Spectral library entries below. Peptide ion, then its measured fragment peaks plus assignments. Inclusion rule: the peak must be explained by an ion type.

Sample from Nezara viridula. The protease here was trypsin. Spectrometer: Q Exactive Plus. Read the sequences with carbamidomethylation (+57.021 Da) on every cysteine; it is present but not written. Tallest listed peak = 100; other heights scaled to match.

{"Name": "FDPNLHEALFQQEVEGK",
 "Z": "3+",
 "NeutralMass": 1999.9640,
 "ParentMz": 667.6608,
 "peaks": [[147.112, 9, "y1"], [204.134, 41, "y2"], [212.103, 26, "internal-PN"], [235.107, 88, "a2"], [263.102, 59, "b2"], [276.134, 11, "internal-FQ"], [315.165, 23, "y3-H2O"], [325.187, 15, "internal-PNL"], [333.176, 31, "y3"], [400.199, 7, "y7-H2O++"], [400.696, 8, "y7-NH3++"], [432.245, 25, "y4"], [451.231, 6, "internal-LHEA"], [462.246, 15, "internal-PNLH"], [519.254, 10, "b9++"], [561.288, 29, "y5"], [591.287, 24, "internal-PNLHE"], [662.323, 39, "internal-PNLHEA"], [671.336, 11, "y6-H2O"], [672.319, 27, "y6-NH3"], [689.343, 44, "y6"], [707.851, 15, "y12++"], [764.394, 7, "y13++"], [799.394, 10, "y7-H2O"], [800.375, 33, "y7-NH3"], [817.402, 35, "y7"], [821.414, 7, "y14++"], [861.425, 19, "y15-NH3++"], [869.939, 100, "y15++"], [924.415, 16, "b8"], [927.450, 12, "y16++"], [964.470, 41, "y8"], [1037.503, 22, "b9"], [1077.550, 15, "y9"], [1148.592, 25, "y10"], [1184.579, 7, "b10"], [1277.631, 19, "y11"], [1414.693, 18, "y12"]]}
Est. probability: 0.99

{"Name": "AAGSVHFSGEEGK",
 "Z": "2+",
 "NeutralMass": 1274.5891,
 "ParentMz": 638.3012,
 "peaks": [[102.055, 11, "imm E"], [110.072, 36, "imm H"], [115.087, 19, "a2"], [129.102, 52, "y1-H2O"], [130.086, 18, "y1-NH3"], [143.081, 12, "b2"], [147.113, 21, "y1"], [187.107, 12, "y2-NH3"], [204.135, 94, "y2"], [269.124, 44, "b4-H2O"], [287.132, 13, "b4"], [315.167, 14, "y3-H2O"], [333.178, 17, "y3"], [445.704, 57, "y8++"], [523.263, 17, "b6"], [567.267, 59, "y11++"], [602.780, 13, "y12++"], [603.285, 15, "y12++ 13C"], [606.272, 52, "y6"], [670.340, 14, "b7"], [753.335, 75, "y7"], [890.400, 100, "y8"], [1072.475, 15, "b11"]]}
Est. probability: 0.99

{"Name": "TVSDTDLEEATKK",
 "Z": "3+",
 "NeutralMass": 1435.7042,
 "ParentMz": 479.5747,
 "peaks": [[102.055, 5, "imm E"], [129.102, 24, "y1-H2O"], [130.086, 6, "y1-NH3"], [147.113, 13, "y1"], [173.128, 100, "a2"], [175.072, 7, "internal-SD-CO"], [201.123, 28, "b2"], [203.066, 16, "internal-SD"], [217.082, 5, "internal-DT"], [229.117, 6, "internal-DL"], [230.149, 4, "internal-TK"], [275.207, 4, "y2"], [304.113, 4, "internal-SDT"], [376.255, 3, "y3"], [419.141, 10, "internal-SDTD"], [447.292, 7, "y4"], [508.764, 3, "y9-H2O++"], [517.771, 16, "y9++"], [575.286, 6, "y10++"], [576.340, 10, "y5"], [609.796, 8, "y11-H2O++"], [618.798, 30, "y11++"], [705.378, 17, "y6"], [818.456, 11, "y7"], [933.490, 10, "y8"], [1034.537, 9, "y9"]]}
Est. probability: 0.99